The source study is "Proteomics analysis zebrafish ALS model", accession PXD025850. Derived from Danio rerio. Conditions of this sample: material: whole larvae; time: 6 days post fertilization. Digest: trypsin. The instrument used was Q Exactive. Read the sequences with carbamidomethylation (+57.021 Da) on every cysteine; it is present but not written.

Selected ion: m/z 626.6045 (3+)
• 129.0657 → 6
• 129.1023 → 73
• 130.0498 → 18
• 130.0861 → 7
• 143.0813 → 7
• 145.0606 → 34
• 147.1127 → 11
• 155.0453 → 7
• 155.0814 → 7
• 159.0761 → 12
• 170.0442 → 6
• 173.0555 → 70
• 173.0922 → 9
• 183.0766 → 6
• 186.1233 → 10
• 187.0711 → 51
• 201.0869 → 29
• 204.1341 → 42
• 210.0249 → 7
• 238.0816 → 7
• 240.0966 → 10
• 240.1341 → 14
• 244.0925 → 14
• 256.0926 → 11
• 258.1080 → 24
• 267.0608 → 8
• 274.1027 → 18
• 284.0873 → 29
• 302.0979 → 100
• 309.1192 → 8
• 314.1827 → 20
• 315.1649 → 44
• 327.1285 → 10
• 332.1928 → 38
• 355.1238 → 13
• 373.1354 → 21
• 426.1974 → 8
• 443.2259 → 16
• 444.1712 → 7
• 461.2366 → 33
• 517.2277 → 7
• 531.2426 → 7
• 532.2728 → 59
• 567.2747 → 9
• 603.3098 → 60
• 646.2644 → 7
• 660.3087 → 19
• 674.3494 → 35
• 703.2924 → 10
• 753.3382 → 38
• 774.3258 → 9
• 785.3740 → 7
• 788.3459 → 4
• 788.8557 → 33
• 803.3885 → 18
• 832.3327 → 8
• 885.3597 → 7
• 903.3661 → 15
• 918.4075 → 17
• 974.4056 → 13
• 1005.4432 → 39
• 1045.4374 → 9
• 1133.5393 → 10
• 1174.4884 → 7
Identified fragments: 147.1127 = y1 +K; 204.1341 = y2 +G; 332.1928 = y3 +Q; 461.2366 = y4 +E; 532.2728 = y5 +A; 603.3098 = y6 +A; 674.3494 = y7 +A; 803.3885 = y8 +E; 918.4075 = y9 +D; 1005.4432 = y10 +S; 1133.5393 = y11 +K; 567.2747 = y11(2+); 660.3087 = y13(2+) +GE; 753.3382 = y15(2+) +GE; 788.8557 = y16(2+) +A; 173.0555 = b2 +DG; 302.0979 = b3 +E; 373.1354 = b4 +A; 129.1023 = y1-H2O; 130.0861 = y1-NH3; 186.1233 = y2-H2O; 314.1827 = y3-H2O; 315.1649 = y3-NH3; 443.2259 = y4-H2O; 785.3740 = y8-H2O; 155.0453 = b2-H2O; 284.0873 = b3-H2O; 355.1238 = b4-H2O; 145.0606 = a2; 274.1027 = a3; 129.0657 = int. AG; 143.0813 = int. AA; 159.0761 = int. GE-CO; 173.0922 = int. EA-CO; 183.0766 = int. EA-H2O; 187.0711 = int. GE; 201.0869 = int. EA; 240.0966 = int. EQ-H2O; 244.0925 = int. GEG; 258.1080 = int. EQ
Ranked matches:
1. DGEAGEGEKSDEAAAEQGK, 99%
Modifications: none; Molecular formula: C73H116N22O36; Precursor mass error: -0.3 ppm; Share of listed intensity explained: 84%; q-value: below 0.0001; Organism: Danio rerio